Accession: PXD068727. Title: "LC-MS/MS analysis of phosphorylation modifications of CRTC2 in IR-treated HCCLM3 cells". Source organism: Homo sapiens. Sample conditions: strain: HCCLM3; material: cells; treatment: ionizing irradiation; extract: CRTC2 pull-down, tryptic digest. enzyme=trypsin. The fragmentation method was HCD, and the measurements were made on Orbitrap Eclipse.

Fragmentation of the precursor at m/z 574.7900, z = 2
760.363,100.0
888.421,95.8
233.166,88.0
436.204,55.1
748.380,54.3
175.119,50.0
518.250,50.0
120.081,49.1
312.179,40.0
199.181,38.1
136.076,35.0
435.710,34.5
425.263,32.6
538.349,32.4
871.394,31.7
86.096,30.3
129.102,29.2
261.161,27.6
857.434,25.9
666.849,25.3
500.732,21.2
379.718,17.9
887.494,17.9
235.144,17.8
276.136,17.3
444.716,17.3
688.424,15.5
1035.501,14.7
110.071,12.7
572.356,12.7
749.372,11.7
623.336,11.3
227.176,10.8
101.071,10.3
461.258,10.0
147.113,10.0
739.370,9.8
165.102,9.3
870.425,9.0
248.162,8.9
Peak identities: y(1) 175.119, y(2) 312.179, y(3) 425.263, y(4) 538.349, y(5) 760.363, y(6) 888.421, y(6)++ 444.716, y(7)++ 518.250, b(2) 261.161, y(6)-NH3 871.394, y(6)-NH3++ 436.204, a(2) 233.166, LL-CO internal 199.181, LL internal 227.176, FQ internal 276.136, L/I immonium 86.096, Q immonium 101.071, H immonium 110.071, F immonium 120.081
Call: LFQC[Cysteinyl]LLHR
Conf.: probable, 90%
Competing matches: none
Modifications: cysteinylation on C4 | Elemental formula: C50H81N15O12S2 | Calculated mass: 1147.5631 Da | Precursor error: +2.1 ppm | Explained intensity: 66% | Bonds covered: 7 of 7 | Organism: Homo sapiens | Order taken from the database: none